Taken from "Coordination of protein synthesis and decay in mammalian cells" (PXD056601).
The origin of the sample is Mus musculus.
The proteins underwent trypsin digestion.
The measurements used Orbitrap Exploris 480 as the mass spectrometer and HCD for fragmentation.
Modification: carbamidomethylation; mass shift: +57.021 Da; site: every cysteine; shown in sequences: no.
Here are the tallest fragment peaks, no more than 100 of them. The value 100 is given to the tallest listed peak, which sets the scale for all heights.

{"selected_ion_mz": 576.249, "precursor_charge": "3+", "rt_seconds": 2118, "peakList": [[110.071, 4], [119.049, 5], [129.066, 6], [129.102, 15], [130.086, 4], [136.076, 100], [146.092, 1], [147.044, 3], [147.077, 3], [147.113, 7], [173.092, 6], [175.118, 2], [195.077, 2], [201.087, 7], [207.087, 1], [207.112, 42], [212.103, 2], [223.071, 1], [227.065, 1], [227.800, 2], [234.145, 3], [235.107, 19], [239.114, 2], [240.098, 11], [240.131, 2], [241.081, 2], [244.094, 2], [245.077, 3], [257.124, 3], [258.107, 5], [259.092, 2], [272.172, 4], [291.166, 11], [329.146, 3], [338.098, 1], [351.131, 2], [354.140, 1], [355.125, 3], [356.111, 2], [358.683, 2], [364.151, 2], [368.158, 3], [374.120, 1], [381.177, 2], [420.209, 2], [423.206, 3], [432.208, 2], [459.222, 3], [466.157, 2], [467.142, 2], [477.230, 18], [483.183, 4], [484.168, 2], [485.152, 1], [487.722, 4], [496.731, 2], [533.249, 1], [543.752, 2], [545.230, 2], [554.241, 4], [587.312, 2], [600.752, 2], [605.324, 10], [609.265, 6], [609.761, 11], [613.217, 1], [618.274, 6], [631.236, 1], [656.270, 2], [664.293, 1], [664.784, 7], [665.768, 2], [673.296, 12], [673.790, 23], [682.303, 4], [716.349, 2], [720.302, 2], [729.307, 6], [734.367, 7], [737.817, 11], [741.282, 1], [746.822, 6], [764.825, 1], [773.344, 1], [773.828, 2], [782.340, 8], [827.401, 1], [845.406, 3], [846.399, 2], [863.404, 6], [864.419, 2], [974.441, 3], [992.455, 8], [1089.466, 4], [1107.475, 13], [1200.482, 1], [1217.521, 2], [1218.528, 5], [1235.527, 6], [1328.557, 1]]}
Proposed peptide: YAEQQDEEEKGEGSK
ID confidence: 0.99
Lower-ranked matches: none
PTMs: none | Calculated mass: 1725.7330 Da | From protein: ATP-dependent RNA helicase DHX29 (Dhx29, Q6PGC1) | Protein positions: 234-248 | Organism: Mus musculus | Observed mass: 1725.725 Da | Order not shown by the fragments: none
Peak labels: y(1)-H2O 129.102 | y(1)-NH3 130.086 | imm Y 136.076 | y(1) 147.113 | internal-AE-CO 173.092 | internal-AE 201.087 | a(2) 207.112 | internal-DE-H2O 227.065 | y(2) 234.145 | b(2) 235.107 | internal-EQ-H2O 240.098 | internal-EE-H2O 241.081 | internal-QD 244.094 | internal-DE 245.077 | internal-QQ 257.124 | internal-EQ 258.107 | internal-EE 259.092 | y(3) 291.166 | internal-AEQ 329.146 | internal-DEE-H2O 356.111 | y(7)-H2O(2+) 358.683 | b(3) 364.151 | internal-DEE 374.120 | y(4) 420.209 | y(8)-H2O(2+) 423.206 | y(8)(2+) 432.208 | y(5)-H2O 459.222 | y(5) 477.230 | y(9)-H2O(2+) 487.722 | y(9)(2+) 496.731 | y(10)(2+) 554.241 | y(6)-H2O 587.312 | y(6) 605.324 | y(11)-H2O(2+) 609.265 | y(11)-NH3(2+) 609.761 | y(11)(2+) 618.274 | y(12)-H2O(2+) 673.296 | y(12)-NH3(2+) 673.790 | y(12)(2+) 682.303 | y(7) 734.367 | y(13)-H2O(2+) 737.817 | y(13)(2+) 746.822 | y(14)-H2O(2+) 773.344 | y(14)-NH3(2+) 773.828 | y(14)(2+) 782.340 | y(8)-H2O 845.406 | y(8) 863.404 | y(9)-H2O 974.441 | y(9) 992.455 | y(10)-H2O 1089.466 | y(10) 1107.475 | y(11)-H2O 1217.521 | y(11) 1235.527